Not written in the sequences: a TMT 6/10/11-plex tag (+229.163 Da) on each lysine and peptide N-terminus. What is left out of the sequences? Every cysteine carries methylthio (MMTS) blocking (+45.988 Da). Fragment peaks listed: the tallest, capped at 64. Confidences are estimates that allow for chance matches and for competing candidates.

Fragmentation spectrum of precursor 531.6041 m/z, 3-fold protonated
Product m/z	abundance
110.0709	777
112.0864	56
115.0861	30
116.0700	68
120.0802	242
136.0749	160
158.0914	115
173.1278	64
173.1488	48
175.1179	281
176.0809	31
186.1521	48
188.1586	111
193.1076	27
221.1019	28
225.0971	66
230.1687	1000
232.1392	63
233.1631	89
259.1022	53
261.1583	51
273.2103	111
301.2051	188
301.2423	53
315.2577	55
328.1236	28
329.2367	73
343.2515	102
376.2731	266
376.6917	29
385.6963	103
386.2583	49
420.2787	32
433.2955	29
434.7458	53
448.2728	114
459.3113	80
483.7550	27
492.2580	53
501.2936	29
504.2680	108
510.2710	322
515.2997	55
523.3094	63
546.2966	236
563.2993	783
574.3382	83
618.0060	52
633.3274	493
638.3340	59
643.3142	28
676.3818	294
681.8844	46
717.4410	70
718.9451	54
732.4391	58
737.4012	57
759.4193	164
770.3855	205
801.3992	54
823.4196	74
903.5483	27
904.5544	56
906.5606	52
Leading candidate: AFDLM[Oxidation]HSGNSIR 99%
Modifications: oxidation on M5 | Error: -4.7 ppm | Share of listed intensity explained: 69% | Bond coverage: 8 of 11 | Protein match: Alcohol dehydrogenase class-3 (Adh5, P12711) | Position in protein: 358-369 | Organism: Rattus norvegicus
Interpreted peaks: imm. H (110.0709) | imm. R-NH3 (112.0864) | imm. F (120.0802) | y1-NH3 (158.0914) | y1 (175.1179) | int HS (225.0971) | whole tag (230.1687) | int SGN (259.1022) | a1 (273.2103) | b1 (301.2051) | y7-H2O++ (376.6917) | y7++ (385.6963) | a2 (420.2787) | b2 (448.2728) | p-CH4SO+++ (510.2710) | y5 (546.2966) | b3 (563.2993) | y6 (633.3274) | b4 (676.3818) | b5-CH4SO (759.4193) | y7 (770.3855) | b5 (823.4196)

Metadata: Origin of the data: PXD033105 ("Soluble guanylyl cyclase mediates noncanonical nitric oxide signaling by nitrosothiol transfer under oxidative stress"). Species listed for the study: Mus musculus and Rattus norvegicus. Protein digestion was performed with trypsin. The instrument was Q Exactive HF.